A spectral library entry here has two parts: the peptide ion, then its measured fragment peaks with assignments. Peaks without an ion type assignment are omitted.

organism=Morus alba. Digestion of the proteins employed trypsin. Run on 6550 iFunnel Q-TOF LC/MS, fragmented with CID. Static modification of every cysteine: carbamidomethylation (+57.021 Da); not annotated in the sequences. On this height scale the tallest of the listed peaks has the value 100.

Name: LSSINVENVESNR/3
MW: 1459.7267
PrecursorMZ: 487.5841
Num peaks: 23
72.080 100 imm V
86.095 35 imm L/I
87.054 15 imm N
102.055 33 imm E
173.128 21 a2
201.123 8 b2
270.142 9 b3-H2O
289.156 5 y2
302.656 4 y5(2+)
359.682 5 y6(2+)
376.190 34 y3
383.228 5 b4-H2O
401.240 6 b4
498.263 6 b5-NH3
505.236 68 y4
515.281 21 b5
604.308 13 y5
614.346 16 b6
701.319 13 y6-NH3
718.350 18 y6
743.389 12 b7
857.436 12 b8
946.454 4 y8
ID confidence: almost certain